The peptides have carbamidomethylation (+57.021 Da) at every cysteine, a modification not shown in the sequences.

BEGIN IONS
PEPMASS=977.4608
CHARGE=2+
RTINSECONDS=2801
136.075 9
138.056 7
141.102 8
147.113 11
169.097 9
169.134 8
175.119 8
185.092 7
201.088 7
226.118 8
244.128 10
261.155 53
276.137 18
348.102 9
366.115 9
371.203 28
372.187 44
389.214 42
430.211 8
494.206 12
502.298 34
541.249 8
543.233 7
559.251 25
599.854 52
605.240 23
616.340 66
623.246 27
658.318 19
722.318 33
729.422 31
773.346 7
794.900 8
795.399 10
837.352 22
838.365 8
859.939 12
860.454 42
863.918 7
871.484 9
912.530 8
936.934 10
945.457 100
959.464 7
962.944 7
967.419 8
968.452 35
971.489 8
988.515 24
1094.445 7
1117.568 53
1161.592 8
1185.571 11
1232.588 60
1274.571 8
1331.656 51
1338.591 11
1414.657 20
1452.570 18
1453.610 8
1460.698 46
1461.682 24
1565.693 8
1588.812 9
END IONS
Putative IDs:
#1 MSM(+15.99)KEVDEQMLNIQNK, 0.55
#2 M(+15.99)SMKEVDEQMLNIQNK, 0.40
Neutral mass: 1952.907 Da
Annotated peaks (first sequence):
* 147.113 = y1
* 261.155 = y2
* 389.214 = y3
* 502.298 = y4
* 616.340 = y5
* 729.422 = y6
* 860.454 = y7
* 988.515 = y8
* 1117.568 = y9
* 1232.588 = y10
* 1331.656 = y11
* 1460.698 = y12
* 1588.812 = y13
* 794.900 = y13^2
* 366.115 = b3
* 494.206 = b4
* 623.246 = b5
* 722.318 = b6
* 837.352 = b7
* 1094.445 = b9
* 1565.693 = b13
* 244.128 = y2-NH3
* 371.203 = y3-H2O
* 372.187 = y3-NH3
* 971.489 = y8-NH3
* 348.102 = b3-H2O
* 430.211 = b4-CH4SO
* 559.251 = b5-CH4SO
* 605.240 = b5-H2O
* 658.318 = b6-CH4SO
* 773.346 = b7-CH4SO
* 1274.571 = b11-CH4SO
* 838.365 = b14-H2O^2
* 945.457 = p-CH4SO^2
* 968.452 = p-H2O^2
* 276.137 = M(+15.99)K internal
* 795.399 = y13^2 13C

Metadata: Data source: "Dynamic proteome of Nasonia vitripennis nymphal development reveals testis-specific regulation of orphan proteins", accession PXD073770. This one is from Nasonia vitripennis. Protein cleavage by trypsin. The mass spectrometer was Q Exactive HF.